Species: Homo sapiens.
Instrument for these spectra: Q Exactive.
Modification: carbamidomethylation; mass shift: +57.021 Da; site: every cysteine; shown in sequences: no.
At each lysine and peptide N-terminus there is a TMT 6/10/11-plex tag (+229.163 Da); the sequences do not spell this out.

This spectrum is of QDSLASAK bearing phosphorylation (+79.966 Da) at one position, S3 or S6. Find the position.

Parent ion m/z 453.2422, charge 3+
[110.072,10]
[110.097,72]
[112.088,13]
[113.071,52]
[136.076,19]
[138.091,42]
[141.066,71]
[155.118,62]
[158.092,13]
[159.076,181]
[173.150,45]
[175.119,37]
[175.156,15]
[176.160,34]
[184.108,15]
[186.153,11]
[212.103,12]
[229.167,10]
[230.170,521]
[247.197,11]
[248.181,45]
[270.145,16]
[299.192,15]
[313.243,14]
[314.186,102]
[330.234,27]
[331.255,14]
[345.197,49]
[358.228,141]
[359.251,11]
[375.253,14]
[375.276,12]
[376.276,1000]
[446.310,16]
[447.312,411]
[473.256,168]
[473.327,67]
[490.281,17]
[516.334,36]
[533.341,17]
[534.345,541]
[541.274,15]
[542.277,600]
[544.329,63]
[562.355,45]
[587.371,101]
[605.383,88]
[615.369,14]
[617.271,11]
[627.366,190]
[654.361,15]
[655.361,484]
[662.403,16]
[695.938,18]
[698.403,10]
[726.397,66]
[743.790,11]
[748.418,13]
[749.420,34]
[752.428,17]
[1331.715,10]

Ion evidence (y3 at 534.345 and y4 at 605.383) fits S3, not S6. With the modification at S3, the peptide reads QDS(ph)LASAK.

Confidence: 0.99
Identified fragments:
141.066  int AS-H2O
159.076  int AS
230.170  intact tag
330.234  a1
358.228  b1
359.251  y1-NH3
376.276  y1
447.312  y2
473.256  b2
516.334  y3-H2O
534.345  y3
542.277  b3-H3PO4
587.371  y4-H2O
605.383  y4
655.361  b4-H3PO4
726.397  b5-H3PO4